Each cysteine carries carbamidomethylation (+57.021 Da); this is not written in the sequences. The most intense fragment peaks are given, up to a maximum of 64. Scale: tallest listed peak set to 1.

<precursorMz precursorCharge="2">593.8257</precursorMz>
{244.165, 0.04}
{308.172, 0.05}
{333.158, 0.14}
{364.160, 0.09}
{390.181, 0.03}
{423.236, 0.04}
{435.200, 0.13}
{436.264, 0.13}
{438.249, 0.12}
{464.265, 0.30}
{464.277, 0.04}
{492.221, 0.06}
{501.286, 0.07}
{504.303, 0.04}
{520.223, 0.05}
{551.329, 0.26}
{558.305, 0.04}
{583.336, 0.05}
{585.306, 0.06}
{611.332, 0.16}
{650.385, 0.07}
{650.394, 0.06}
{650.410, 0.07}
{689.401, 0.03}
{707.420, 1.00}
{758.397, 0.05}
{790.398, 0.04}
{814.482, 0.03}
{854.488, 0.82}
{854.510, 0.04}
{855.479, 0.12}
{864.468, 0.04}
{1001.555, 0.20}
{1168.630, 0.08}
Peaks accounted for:
244.165 → y2
308.172 → int. LGH
333.158 → b3
438.249 → y4
501.286 → y9++
520.223 → b5-NH3
551.329 → y5
558.305 → y10++
585.306 → precursor-NH3++
650.394 → y6
707.420 → y7
854.488 → y8
1001.555 → y9
Peptide call: ANFFGVLGHPK
How sure: firm
Mods: none
Calculated monoisotopic mass: 1185.6295 Da
Explained intensity: 64%
Bond coverage: 8 of 10
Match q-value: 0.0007
Specificity: one end was not made by the enzyme

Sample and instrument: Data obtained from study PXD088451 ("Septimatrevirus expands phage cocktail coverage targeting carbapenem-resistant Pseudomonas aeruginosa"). Enzyme used for proteolysis: trypsin. Instrument for these spectra: timsTOF HT.